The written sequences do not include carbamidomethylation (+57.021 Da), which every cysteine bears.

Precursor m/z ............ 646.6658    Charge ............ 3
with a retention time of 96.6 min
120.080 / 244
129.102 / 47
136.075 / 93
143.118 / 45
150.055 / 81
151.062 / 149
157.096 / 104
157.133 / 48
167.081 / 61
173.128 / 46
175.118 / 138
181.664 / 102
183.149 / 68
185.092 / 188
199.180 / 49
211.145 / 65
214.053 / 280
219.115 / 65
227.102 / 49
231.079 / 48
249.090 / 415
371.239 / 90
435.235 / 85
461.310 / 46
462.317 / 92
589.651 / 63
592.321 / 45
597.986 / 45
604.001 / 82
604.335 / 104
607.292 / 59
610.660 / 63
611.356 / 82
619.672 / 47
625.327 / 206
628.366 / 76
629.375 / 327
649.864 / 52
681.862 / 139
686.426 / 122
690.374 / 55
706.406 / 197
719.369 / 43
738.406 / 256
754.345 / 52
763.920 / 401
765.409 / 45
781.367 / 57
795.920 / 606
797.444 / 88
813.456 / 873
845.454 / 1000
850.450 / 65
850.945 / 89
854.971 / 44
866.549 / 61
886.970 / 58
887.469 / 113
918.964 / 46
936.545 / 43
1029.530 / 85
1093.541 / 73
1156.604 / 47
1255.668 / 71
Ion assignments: 175.118 is y1 +R, 435.235 is y3 +M(+15.99)L, 607.292 is y5 +GD, 754.345 is y6 +F, 1093.541 is y9 +PIE, 625.327 is y10 2+ +R, 681.862 is y11 2+ +I, 738.406 is y12 2+ +L, 795.920 is y13 2+ +D, 918.964 is y15 2+ +M(+15.99)V, 249.090 is b2 +TM(+15.99), 845.454 is b7, 371.239 is y3-CH4SO, 1029.530 is y9-CH4SO, 649.864 is y11-CH4SO 2+, 706.406 is y12-CH4SO 2+, 763.920 is y13-CH4SO 2+, 886.970 is y15-CH4SO 2+, 185.092 is b2-CH4SO, 231.079 is b2-H2O, 120.080 is Imm-F, 887.469 is y15-CH4SO 2+ iso1
Proposed peptide: TM(+15.99)VDLIRPIEFGDM(+15.99)LR
Est. probability: 0.99
Mods: oxidation on M2 and oxidation on M14; Formula: C84H140N22O26S2; Calculated monoisotopic mass: 1936.9751 Da; Mass error: +0.3 ppm; Matched intensity: 52%; Bonds covered: 11 of 15; Organism: Mycobacterium tuberculosis; Residues whose order the peaks leave open: P8-E10, G12-D13, M14-L15

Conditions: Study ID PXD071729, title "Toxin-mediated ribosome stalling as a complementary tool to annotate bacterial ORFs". In terms of species, the sample is from Mycobacterium tuberculosis H37Rv. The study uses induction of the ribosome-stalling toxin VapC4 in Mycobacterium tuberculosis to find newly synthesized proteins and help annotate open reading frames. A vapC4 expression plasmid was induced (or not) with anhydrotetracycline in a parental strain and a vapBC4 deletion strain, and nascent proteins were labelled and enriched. Protease used: trypsin. Data were collected on Orbitrap Eclipse.